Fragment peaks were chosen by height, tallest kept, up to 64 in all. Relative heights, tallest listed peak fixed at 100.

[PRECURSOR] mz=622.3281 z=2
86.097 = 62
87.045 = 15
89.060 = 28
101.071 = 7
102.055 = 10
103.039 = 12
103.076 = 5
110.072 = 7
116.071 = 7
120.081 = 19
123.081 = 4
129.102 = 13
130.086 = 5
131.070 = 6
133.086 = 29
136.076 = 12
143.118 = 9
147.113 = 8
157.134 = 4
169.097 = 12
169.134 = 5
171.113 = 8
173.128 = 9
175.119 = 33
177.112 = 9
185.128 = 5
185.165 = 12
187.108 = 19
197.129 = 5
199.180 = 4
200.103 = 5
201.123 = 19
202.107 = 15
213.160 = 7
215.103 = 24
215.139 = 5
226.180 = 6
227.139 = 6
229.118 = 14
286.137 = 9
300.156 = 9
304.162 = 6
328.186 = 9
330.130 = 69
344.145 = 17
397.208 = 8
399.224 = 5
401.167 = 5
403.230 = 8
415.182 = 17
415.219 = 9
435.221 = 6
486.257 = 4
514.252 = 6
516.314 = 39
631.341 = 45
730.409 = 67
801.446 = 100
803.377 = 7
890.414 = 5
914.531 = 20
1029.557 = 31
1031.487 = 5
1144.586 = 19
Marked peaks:
y(1) +R	175.119
y(2) +E	304.162
y(3) +V	403.230
y(4) +L	516.314
y(5) +D	631.341
y(6) +V	730.409
y(7) +A	801.446
y(8) +L	914.531
y(9) +D	1029.557
y(10) +D	1144.586
b(2) +VD	215.103
b(3) +D	330.130
b(5) +LA	514.252
a(2)	187.108
a(5)	486.257
int(AV-CO)	143.118
int(LA-CO)	157.134
int(AV)	171.113
int(LA)	185.128
int(LV-CO)	185.165
int(DL-CO)	201.123
int(LV)	213.160
int(DL)	229.118
int(DLA)	300.156
int(VDL)	328.186
int(DDL)	344.145
int(DLAV)	399.224
int(DDLA)	415.182
imm L/I	86.097
imm E	102.055
Match: VDDLAVDLVER, probability 99%
PTMs: none | Chemical formula: C53H90N14O20 | Share of listed intensity explained: 69% | Cleavages seen: 10 of 10 | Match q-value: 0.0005 | Residues the ladder does not order: none

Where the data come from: Proteolysis: trypsin. Spectrometer: Q Exactive. Peaks come from MaxQuant's processed lists, in which most multiply charged fragments are given as 1+.